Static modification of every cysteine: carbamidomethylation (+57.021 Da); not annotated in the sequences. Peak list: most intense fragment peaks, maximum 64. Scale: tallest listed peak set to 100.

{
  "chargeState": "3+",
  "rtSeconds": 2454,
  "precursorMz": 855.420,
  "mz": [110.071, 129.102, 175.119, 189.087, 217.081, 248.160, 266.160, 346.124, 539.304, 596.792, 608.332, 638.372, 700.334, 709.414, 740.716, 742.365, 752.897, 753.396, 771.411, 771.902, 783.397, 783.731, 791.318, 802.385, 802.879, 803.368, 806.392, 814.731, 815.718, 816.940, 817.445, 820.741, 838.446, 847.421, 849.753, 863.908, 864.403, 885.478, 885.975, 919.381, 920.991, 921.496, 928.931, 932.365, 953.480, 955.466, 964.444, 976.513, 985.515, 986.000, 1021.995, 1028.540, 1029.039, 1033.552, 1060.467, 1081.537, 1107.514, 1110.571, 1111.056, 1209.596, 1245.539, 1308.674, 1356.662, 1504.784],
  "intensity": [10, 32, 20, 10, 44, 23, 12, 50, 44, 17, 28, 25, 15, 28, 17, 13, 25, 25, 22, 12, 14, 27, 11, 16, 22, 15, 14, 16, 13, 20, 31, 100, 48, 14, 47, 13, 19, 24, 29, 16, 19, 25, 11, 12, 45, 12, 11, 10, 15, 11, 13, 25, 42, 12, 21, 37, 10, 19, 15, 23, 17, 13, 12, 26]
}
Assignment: TDEYSQAHKPVVQQDEAVGHAVR (very strong)
Share of listed intensity explained: 63%
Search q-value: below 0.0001
Fragment matches: 346.124 (b3) | 838.446 (y8) | 849.753 (precursor-NH3+++) | 953.480 (y9) | 217.081 (b2) | 539.304 (y5) | 1029.039 (y19++ 13C) | 1081.537 (y10) | 817.445 (y15++ 13C) | 885.975 (y16++ 13C) | 709.414 (y7) | 783.731 (y21+++ 13C) | 1504.784 (y14) | 638.372 (y6) | 921.496 (y17++ 13C) | 753.396 (y14++ 13C) | 752.897 (y14++) | 1028.540 (y19++) | 885.478 (y16++) | 1209.596 (y11) | 1060.467 (b9) | 175.119 (y1) | 816.940 (y15++) | 864.403 (b15++ 13C) | 920.991 (y17++) | 596.792 (y11-NH3++) | 806.392 (b14++) | 783.397 (y21+++) | 742.365 (b13++) | 863.908 (b15++) | 1308.674 (y12) | 932.365 (b8) | 266.160 (int(HK)) | 976.513 (y18-NH3++) | 189.087 (a2) | 110.071 (immonium H)

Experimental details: Digestion enzyme: trypsin. Which instrument and fragmentation? Orbitrap Exploris 480 and HCD.